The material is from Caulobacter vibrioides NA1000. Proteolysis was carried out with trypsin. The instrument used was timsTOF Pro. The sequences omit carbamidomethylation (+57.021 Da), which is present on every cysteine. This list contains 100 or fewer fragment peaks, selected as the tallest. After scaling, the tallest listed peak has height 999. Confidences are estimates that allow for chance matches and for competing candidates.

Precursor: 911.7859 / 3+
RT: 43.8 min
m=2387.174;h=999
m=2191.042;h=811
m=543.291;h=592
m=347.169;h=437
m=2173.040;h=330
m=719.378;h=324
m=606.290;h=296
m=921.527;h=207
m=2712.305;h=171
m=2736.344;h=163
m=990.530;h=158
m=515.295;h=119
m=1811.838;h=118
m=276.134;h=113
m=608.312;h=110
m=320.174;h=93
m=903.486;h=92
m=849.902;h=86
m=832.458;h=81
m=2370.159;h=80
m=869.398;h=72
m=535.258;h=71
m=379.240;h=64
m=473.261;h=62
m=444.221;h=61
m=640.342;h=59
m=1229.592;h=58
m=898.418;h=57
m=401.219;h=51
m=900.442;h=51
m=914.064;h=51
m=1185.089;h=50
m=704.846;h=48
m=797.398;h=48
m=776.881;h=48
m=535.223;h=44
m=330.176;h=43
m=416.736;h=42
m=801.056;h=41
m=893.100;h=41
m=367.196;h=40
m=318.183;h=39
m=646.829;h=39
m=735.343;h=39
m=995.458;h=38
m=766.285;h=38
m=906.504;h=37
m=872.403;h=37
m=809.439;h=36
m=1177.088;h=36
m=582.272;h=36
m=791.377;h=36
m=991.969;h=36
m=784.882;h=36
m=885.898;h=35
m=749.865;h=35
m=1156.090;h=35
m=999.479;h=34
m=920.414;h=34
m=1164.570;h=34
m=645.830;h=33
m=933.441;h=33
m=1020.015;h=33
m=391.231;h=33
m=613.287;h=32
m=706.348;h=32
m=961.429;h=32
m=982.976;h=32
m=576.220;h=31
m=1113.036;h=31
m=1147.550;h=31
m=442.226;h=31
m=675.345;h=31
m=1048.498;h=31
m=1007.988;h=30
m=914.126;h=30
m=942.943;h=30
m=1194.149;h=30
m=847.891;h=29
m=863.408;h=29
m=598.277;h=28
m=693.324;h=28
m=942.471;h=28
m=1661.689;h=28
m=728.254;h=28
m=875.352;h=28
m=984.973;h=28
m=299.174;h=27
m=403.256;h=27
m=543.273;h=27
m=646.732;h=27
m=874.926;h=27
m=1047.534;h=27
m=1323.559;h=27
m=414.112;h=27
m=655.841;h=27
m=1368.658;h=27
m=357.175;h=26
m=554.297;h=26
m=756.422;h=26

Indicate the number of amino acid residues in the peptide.
It has 28 residues.

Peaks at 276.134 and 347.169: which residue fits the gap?
The residue mass of alanine (A) is 71.037, which matches the gap of 71.035.

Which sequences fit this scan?
FGAAPVPPAIGGDSMGGNFSAIIAQEMK (0.99)

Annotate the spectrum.
b3 = 276.134, b4 = 347.169, int PVPP = 391.231, y7^2+ = 416.736, int IAQE = 442.226, b5 = 444.221, a6 = 515.295, y4 = 535.258, b6 = 543.291, y5 = 606.290, b7 = 640.342, y12-H2O^2+ = 645.830, y6 = 719.378, y7 = 832.458, y16^2+ = 849.902, y17-H2O^2+ = 869.398, y18-NH3^2+ = 898.418, y8 = 903.486, b10 = 921.527, y9 = 990.530, y24-H2O^2+ = 1185.089, y25^2+ = 1229.592, b15 = 1368.658, y22-H2O = 2173.040, y22 = 2191.042, y24-NH3 = 2370.159, y24 = 2387.174

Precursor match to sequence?
From the calculated m/z, 911.7840, an error of +2.1 ppm follows.